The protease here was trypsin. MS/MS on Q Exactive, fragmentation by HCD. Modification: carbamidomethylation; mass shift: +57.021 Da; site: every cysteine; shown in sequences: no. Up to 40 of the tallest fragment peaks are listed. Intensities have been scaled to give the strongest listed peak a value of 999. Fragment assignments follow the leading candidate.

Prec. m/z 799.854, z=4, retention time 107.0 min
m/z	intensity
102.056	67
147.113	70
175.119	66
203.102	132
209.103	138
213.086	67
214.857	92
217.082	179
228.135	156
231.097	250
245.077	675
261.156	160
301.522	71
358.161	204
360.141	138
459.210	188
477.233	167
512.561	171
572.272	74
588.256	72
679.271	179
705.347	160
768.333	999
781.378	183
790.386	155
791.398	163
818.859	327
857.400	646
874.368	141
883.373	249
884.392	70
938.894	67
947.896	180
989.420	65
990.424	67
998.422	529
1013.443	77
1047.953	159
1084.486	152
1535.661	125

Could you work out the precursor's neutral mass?
The m/z less the proton mass (1.00728), all multiplied by 4, is 3195.387 Da.

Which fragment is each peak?
- 102.06: E immonium
- 147.11: y_1
- 203.10: internal TE-CO
- 213.09: internal TE-H2O
- 217.08: a_2
- 231.10: internal TE
- 245.08: b_2
- 261.16: y_2
- 358.16: b_3
- 360.14: internal TEE
- 459.21: b_4
- 477.23: y_4
- 512.56: y_14+++
- 588.26: b_5
- 679.27: internal PEGEEH
- 768.33: y_14++
- 818.86: y_15++
- 857.40: y_8
- 874.37: y_16-H2O++
- 883.37: y_16++
- 938.89: y_17-H2O++
- 947.90: y_17++
- 989.42: y_18-H2O++
- 998.42: y_18++
- 1013.44: b_9-H2O
- 1047.95: y_19++
- 1084.49: b_10-H2O
- 1535.66: y_14

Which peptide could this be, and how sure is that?
DELTELDQSAVTEETPEGEEHPPADSENK
Confidence: confident

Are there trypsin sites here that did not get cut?
The peptide contains none.